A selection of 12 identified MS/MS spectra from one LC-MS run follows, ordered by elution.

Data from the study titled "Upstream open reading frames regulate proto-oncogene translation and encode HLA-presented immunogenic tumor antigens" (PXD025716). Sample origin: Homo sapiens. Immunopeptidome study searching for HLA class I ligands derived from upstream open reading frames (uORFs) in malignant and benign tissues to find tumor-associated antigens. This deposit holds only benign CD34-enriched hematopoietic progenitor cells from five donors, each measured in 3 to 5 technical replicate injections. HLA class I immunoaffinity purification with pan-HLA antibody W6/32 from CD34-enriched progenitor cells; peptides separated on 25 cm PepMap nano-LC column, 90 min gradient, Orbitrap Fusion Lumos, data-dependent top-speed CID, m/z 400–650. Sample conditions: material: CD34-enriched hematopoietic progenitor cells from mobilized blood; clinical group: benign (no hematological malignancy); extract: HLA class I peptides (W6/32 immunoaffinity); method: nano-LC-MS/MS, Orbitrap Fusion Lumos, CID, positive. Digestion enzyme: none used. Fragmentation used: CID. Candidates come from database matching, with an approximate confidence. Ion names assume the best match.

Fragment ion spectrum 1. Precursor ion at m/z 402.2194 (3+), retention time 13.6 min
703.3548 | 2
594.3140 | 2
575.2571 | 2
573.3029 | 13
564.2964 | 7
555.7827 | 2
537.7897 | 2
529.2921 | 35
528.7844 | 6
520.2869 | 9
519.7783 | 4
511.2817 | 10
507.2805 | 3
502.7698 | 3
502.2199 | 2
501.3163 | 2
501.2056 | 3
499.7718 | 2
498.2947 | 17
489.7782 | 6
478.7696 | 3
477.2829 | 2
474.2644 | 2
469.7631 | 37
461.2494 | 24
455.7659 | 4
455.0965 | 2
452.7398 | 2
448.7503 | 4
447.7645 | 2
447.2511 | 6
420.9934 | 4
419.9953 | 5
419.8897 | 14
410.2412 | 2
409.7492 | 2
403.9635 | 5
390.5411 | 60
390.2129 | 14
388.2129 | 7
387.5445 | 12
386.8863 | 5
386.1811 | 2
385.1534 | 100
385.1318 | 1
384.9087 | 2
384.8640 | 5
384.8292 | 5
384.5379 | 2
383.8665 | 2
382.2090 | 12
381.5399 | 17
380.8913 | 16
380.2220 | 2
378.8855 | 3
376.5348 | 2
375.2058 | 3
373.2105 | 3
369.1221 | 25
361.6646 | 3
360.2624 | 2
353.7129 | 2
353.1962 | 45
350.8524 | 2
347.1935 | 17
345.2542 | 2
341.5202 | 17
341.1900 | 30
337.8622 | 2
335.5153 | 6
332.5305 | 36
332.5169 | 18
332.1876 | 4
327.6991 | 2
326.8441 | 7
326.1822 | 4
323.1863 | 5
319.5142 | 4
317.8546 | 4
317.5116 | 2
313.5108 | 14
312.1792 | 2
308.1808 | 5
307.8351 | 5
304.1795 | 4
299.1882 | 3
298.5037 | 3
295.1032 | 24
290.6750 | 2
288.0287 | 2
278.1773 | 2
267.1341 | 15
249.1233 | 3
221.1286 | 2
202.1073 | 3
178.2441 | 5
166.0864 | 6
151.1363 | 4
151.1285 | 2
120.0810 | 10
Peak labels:
469.7631,b7++
461.2494,b7-NH3++
267.1341,y2
511.2817,b8-H2O++
120.0810,imm(F)
520.2869,b8++
166.0864,y1
249.1233,y2-H2O
299.1882,b4++
386.1811,y3-H2O
327.6991,b5++
290.6750,b4-NH3++
Peptide call: RRQRGFHTF, 90%
Share of listed intensity explained: 14%

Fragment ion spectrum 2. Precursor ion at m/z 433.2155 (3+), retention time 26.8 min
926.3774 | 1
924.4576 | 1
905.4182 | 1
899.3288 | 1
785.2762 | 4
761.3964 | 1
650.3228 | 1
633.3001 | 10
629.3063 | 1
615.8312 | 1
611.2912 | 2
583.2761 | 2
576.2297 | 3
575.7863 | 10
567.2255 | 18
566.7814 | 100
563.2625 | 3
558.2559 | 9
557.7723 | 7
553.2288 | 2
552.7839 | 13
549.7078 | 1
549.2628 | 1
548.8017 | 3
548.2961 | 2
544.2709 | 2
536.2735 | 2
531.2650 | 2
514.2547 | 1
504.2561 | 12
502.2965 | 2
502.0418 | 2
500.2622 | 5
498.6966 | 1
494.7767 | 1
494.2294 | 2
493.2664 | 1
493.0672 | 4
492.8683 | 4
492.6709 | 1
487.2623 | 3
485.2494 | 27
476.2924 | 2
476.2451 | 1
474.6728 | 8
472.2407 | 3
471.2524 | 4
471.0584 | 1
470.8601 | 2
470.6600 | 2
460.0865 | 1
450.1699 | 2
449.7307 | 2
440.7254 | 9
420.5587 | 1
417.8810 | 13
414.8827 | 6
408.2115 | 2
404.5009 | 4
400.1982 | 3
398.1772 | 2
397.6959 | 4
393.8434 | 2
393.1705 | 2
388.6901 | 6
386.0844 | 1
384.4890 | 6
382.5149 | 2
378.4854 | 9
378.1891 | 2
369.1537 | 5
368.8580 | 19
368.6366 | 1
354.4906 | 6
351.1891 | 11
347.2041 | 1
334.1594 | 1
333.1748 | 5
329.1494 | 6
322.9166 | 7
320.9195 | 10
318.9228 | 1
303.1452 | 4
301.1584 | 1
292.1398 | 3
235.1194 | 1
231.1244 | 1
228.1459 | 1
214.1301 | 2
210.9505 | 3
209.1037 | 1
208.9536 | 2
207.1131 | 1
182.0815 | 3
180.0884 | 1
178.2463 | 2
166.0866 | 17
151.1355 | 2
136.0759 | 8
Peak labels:
566.7814,b9++
485.2494,b8++
166.0866,y1
504.2561,b4
633.3001,b5
440.7254,b7-H2O++
136.0759,imm(Y)
557.7723,b9-H2O++
388.6901,y6-H2O++
329.1494,y2
333.1748,y5++
500.2622,internal-KHAY
397.6959,y6++
449.7307,b7++
905.4182,y7-H2O
761.3964,b6
476.2451,b8-H2O++
228.1459,b2
209.1037,internal-HA
Peptide call: ARFEEKHAYF, 99%
Share of listed intensity explained: 45%

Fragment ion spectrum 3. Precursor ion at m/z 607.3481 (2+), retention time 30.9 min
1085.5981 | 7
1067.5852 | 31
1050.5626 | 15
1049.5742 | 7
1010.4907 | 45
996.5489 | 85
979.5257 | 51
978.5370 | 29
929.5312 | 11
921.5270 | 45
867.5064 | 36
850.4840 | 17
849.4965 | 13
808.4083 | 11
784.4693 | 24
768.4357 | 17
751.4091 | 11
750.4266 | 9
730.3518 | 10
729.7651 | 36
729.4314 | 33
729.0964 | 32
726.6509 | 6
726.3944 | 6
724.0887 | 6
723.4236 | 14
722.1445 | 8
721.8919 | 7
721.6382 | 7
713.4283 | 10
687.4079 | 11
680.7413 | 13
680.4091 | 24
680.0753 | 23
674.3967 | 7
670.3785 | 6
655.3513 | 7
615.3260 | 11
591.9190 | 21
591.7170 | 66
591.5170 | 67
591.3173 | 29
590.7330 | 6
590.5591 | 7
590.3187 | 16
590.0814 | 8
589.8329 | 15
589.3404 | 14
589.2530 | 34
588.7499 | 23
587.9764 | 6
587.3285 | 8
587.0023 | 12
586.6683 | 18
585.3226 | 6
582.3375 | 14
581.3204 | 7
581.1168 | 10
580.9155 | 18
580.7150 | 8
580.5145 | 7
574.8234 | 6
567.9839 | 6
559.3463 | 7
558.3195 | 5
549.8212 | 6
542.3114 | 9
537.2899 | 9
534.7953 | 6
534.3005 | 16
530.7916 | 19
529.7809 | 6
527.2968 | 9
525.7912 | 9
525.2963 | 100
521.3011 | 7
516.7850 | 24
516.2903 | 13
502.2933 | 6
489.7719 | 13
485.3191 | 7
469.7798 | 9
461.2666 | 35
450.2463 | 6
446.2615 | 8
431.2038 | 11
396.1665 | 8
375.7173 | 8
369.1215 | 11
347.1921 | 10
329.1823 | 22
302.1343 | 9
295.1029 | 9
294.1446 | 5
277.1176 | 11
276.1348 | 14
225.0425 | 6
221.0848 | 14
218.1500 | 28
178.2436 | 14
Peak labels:
525.2963,b9-H2O++
996.5489,b8
979.5257,b8-NH3
867.5064,b7
1067.5852,b9
978.5370,b8-H2O
218.1500,y2
329.1823,y3-H2O
768.4357,b6
850.4840,b7-NH3
534.3005,b9++
1050.5626,b9-NH3
489.7719,b8-H2O++
849.4965,b7-H2O
929.5312,y8
751.4091,b6-NH3
687.4079,y6
347.1921,y3
527.2968,b4
750.4266,b6-H2O
375.7173,b6-H2O++
446.2615,y4
559.3463,y5
1049.5742,b9-H2O
655.3513,b5
670.3785,y6-NH3
Peptide call: QRLEQLVEAK, 99%
Share of listed intensity explained: 34%

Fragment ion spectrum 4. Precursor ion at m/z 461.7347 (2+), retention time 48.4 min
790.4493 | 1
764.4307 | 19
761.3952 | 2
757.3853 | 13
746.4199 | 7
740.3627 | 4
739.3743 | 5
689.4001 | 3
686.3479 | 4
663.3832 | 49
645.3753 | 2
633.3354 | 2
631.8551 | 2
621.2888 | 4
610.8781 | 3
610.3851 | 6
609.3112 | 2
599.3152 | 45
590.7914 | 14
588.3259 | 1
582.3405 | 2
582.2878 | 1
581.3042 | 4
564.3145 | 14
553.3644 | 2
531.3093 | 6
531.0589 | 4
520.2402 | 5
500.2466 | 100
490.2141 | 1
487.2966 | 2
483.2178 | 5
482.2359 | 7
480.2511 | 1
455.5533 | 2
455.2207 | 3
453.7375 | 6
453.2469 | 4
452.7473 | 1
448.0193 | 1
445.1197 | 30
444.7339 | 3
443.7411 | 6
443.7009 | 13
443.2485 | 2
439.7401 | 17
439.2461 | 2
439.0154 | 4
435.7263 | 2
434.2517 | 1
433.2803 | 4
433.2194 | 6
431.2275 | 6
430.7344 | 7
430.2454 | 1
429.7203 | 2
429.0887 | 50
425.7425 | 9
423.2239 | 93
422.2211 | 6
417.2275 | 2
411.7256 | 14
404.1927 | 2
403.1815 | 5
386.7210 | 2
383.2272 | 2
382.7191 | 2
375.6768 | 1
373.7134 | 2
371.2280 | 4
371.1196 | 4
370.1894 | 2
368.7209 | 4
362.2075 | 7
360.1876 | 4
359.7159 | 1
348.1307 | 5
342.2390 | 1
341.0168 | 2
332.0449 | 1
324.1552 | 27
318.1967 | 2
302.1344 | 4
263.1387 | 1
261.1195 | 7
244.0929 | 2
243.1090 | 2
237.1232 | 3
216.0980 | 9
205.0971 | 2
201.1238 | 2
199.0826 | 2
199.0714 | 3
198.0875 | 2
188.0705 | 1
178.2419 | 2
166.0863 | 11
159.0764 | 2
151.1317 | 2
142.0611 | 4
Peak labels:
500.2466,b5
423.2239,y4
599.3152,b6
324.1552,y3
757.3853,b8
166.0863,y1
216.0980,b2
482.2359,b5-H2O
739.3743,b8-H2O
483.2178,b5-NH3
581.3042,b6-H2O
740.3627,b8-NH3
686.3479,b7
237.1232,y2
199.0714,b2-NH3
198.0875,b2-H2O
159.0764,internal-SA
582.2878,b6-NH3
Peptide call: NTQGVVSAF, 98%
Share of listed intensity explained: 43%

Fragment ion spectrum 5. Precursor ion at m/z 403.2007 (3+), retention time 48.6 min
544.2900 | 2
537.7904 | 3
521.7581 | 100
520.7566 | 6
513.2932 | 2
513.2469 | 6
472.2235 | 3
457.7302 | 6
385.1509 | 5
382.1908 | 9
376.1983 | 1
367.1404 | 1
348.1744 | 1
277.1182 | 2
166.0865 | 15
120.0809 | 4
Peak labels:
521.7581,b8++
166.0865,y1
457.7302,b7++
513.2469,b8-NH3++
120.0809,imm(F)
277.1182,y2-NH3
376.1983,b6++
Peptide call: GRFKDFYQF, 90%
Share of listed intensity explained: 80%

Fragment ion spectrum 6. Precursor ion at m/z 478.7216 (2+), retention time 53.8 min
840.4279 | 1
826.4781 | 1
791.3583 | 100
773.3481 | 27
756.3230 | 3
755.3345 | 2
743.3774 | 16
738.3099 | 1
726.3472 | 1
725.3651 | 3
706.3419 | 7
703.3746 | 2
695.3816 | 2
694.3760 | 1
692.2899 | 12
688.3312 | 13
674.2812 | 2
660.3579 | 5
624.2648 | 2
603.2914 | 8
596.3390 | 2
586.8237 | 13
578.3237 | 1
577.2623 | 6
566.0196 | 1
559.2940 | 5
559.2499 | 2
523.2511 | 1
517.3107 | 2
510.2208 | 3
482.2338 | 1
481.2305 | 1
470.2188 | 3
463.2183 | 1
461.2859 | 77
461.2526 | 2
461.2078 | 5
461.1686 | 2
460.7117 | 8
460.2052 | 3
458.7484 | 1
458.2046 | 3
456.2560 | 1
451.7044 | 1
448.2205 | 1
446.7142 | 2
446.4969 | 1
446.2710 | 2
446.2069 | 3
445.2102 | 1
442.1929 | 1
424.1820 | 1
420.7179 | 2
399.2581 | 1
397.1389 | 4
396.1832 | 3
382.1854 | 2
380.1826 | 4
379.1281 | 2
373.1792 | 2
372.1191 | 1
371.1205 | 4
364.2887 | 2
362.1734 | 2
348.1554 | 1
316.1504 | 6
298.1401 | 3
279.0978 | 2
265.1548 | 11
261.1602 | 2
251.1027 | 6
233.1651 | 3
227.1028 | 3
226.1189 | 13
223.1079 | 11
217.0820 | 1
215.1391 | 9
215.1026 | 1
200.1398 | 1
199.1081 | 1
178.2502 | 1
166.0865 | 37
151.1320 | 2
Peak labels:
791.3583,b7
166.0865,y1
773.3481,b7-H2O
226.1189,internal-PQ
688.3312,y6-H2O
692.2899,b6
223.1079,a2
265.1548,y2
706.3419,y6
577.2623,b5
316.1504,internal-TDV
251.1027,b2
380.1826,y3
298.1401,internal-TDV-H2O
458.2046,b4-H2O
674.2812,b6-H2O
362.1734,y3-H2O
559.2499,b5-H2O
442.1929,internal-PQTD
217.0820,internal-TD
463.2183,y4-H2O
215.1026,internal-DV
348.1554,b3
481.2305,y4
Peptide call: SYPQTDVF, 99%
Share of listed intensity explained: 53%

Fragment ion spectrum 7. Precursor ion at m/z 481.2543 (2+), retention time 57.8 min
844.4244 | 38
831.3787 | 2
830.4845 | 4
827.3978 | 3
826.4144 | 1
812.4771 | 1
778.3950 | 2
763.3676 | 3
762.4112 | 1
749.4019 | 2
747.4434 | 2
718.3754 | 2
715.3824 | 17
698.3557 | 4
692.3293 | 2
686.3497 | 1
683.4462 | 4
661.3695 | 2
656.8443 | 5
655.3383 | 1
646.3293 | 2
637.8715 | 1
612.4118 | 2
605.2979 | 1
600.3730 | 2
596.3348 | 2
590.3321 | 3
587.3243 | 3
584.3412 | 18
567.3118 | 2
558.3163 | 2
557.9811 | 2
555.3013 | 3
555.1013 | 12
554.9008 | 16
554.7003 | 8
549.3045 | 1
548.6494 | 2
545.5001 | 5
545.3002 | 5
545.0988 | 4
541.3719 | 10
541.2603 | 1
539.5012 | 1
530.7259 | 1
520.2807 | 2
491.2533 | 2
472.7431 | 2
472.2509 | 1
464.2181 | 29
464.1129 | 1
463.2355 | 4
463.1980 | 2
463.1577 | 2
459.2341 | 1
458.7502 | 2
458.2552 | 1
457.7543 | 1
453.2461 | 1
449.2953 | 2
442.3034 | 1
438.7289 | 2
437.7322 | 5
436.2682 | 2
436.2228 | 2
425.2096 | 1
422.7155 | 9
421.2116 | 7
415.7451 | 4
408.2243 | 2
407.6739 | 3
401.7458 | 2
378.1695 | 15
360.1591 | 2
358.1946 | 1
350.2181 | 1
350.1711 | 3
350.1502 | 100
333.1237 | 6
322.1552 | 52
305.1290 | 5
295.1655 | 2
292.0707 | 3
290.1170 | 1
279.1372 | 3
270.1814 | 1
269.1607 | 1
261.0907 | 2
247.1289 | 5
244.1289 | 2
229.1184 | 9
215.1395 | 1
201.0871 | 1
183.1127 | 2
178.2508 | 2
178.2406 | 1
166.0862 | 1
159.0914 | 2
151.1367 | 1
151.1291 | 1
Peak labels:
844.4244,b8
584.3412,b6
715.3824,b7
378.1695,y3
229.1184,y2-H2O
247.1289,y2
698.3557,b7-NH3
763.3676,y7
827.3978,b8-NH3
567.3118,b6-NH3
472.7431,precursor-NH3++
692.3293,y6
491.2533,y4
360.1591,y3-H2O
453.2461,b5-H2O
270.1814,b3
605.2979,y5
472.2509,precursor-H2O++
826.4144,b8-H2O
Peptide call: VVASNIMEV, 99%
Share of listed intensity explained: 24%

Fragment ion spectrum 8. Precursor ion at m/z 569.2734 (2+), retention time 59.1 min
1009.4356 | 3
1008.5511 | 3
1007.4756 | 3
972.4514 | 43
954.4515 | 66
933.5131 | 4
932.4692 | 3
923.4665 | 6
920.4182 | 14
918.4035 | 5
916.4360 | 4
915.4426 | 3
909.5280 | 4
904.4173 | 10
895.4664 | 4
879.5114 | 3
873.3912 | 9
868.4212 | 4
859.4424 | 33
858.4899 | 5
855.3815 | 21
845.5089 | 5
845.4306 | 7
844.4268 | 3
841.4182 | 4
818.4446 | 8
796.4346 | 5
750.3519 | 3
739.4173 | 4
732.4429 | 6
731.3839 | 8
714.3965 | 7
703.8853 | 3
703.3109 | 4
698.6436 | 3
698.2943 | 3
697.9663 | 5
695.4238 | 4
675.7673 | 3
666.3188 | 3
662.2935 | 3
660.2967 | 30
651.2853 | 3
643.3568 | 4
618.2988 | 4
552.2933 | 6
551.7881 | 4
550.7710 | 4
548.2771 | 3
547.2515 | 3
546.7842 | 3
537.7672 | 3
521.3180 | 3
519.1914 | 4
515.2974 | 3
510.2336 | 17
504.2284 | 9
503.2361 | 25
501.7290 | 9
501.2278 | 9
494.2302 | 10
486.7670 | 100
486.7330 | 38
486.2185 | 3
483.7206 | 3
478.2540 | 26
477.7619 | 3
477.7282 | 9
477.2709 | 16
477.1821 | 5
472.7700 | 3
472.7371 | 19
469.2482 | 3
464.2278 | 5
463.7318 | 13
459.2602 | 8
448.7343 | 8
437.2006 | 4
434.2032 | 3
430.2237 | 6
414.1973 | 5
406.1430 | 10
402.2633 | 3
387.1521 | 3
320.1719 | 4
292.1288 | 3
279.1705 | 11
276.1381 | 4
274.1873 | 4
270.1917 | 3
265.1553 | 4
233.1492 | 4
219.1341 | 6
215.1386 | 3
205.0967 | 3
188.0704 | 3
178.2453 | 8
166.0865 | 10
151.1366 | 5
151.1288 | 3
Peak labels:
954.4515,b8-H2O
972.4514,b8
486.7330,b8++
855.3815,b7-H2O
166.0865,y1
406.1430,b3-H2O
477.7282,b8-H2O++
873.3912,b7
714.3965,y6
845.4306,y7
477.1821,b4-H2O
265.1553,y2
643.3568,y5
437.2006,b7++
515.2974,y4
Peptide call: EYMAQHLVF, 99%
Share of listed intensity explained: 27%
Another precursor seems to contribute: RYPSNLQLF [z=2] - y2 279.1705, b2 320.1719, b5 618.2988, b6 731.3839, y7 818.4446, b7 859.4424

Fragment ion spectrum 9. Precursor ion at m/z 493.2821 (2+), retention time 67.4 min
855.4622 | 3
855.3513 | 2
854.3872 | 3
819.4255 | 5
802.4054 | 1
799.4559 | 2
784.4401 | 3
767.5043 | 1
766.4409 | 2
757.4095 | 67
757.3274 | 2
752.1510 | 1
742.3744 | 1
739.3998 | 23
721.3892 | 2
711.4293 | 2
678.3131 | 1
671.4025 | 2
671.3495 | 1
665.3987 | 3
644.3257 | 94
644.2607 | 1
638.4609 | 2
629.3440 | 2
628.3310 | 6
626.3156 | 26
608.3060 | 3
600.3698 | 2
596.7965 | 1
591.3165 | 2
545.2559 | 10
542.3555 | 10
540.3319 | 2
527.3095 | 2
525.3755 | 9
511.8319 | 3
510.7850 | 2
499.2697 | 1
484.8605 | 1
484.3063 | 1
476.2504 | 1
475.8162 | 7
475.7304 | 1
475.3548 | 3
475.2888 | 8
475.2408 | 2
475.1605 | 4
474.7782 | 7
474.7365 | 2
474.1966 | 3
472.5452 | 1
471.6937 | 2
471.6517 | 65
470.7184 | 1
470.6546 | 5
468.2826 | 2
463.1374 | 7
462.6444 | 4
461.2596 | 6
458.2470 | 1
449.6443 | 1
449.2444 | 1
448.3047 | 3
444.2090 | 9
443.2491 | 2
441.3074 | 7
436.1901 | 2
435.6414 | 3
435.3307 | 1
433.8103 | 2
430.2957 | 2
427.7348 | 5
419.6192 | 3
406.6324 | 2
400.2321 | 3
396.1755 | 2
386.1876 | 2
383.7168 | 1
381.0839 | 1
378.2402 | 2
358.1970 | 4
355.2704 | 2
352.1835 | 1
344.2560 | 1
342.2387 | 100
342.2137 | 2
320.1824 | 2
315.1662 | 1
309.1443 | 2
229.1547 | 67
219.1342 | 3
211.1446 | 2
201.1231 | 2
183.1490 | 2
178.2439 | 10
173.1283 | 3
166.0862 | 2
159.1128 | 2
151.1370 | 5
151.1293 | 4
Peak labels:
342.2387,y3
644.3257,b6
229.1547,y2
757.4095,b7
626.3156,b6-H2O
739.3998,b7-H2O
545.2559,b5
542.3555,y5
444.2090,b4
441.3074,y4
173.1283,internal-TV-CO
211.1446,y2-H2O
443.2491,internal-ETVL
799.4559,y7
671.4025,y6
201.1231,internal-TV
159.1128,a2
315.1662,b3
Peptide call: SVQETVLPI, 99%
Share of listed intensity explained: 60%

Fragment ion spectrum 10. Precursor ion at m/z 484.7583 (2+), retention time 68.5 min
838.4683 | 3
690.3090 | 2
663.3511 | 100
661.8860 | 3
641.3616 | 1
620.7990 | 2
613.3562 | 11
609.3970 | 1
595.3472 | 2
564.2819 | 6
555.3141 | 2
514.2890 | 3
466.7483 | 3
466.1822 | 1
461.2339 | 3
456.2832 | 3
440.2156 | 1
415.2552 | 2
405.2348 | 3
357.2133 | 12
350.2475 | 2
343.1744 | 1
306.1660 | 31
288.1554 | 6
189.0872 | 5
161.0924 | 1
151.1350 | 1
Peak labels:
663.3511,b6
306.1660,y3
288.1554,y3-H2O
564.2819,b5
189.0872,internal-ST
405.2348,y4
161.0924,internal-ST-CO
Peptide call: FTPAFVSTV, 85%
Share of listed intensity explained: 72%
Another precursor seems to contribute: LLASEVPQL [z=2] - y3 357.2133, y4 456.2832, b5 514.2890, b6 613.3562, b8 838.4683

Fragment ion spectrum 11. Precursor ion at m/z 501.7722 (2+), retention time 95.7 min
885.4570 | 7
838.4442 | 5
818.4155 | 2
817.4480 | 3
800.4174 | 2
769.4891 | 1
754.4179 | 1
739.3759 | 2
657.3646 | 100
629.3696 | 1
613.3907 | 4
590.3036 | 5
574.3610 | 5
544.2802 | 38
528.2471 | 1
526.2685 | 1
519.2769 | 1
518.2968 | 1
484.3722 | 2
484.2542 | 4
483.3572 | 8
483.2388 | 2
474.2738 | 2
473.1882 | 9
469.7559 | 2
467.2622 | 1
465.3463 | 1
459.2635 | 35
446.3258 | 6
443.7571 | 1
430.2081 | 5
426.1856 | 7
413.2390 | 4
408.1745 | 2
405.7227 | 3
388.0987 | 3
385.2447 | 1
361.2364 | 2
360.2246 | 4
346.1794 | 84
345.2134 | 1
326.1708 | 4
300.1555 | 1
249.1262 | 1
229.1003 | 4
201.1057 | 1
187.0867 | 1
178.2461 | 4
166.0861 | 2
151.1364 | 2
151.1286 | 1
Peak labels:
657.3646,b6
346.1794,y3
544.2802,b5
459.2635,y4
885.4570,b8
590.3036,y5
229.1003,internal-PM
413.2390,b4
818.4155,y7
629.3696,a6
754.4179,b7
201.1057,internal-PM-CO
385.2447,a4
526.2685,b5-H2O
300.1555,b3
249.1262,y2
Peptide call: ALDIMIPMV, 99%
Share of listed intensity explained: 73%

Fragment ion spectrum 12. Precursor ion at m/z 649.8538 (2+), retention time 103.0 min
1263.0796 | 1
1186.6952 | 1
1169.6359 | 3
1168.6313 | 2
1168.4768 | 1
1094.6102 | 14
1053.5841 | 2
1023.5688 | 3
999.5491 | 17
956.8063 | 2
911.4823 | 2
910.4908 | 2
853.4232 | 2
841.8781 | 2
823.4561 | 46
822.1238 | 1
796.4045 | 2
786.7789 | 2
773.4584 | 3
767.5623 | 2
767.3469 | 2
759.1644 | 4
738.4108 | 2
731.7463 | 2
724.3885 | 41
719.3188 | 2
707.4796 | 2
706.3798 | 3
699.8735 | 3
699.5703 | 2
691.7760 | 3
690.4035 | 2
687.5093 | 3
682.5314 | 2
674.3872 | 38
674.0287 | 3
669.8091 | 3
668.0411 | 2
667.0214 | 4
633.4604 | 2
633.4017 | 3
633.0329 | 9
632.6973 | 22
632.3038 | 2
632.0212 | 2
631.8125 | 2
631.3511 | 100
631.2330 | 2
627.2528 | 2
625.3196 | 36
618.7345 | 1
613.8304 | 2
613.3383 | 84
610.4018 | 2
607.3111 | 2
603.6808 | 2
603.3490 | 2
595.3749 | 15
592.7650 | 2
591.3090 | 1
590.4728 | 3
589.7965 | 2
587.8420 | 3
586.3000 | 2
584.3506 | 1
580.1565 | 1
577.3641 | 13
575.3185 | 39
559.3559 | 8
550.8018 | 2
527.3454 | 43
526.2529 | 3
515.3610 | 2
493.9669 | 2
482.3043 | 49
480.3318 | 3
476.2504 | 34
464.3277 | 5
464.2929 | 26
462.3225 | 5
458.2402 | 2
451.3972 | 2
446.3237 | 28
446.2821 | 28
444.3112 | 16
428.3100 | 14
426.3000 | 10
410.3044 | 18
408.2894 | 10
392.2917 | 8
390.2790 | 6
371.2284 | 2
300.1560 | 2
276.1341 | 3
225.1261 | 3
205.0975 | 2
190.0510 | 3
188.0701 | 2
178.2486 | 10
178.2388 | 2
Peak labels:
823.4561,b8
724.3885,b7
575.3185,y5
674.3872,y6
625.3196,b6
476.2504,y4
999.5491,y9
1094.6102,b11
276.1341,y2
526.2529,b5
1023.5688,b10
706.3798,b7-H2O
773.4584,y7
300.1560,b3
607.3111,b6-H2O
205.0975,y1
371.2284,internal-VSLA
910.4908,b9
458.2402,y4-H2O
Peptide call: ADIPEVVVSLAW, 99%
Share of listed intensity explained: 31%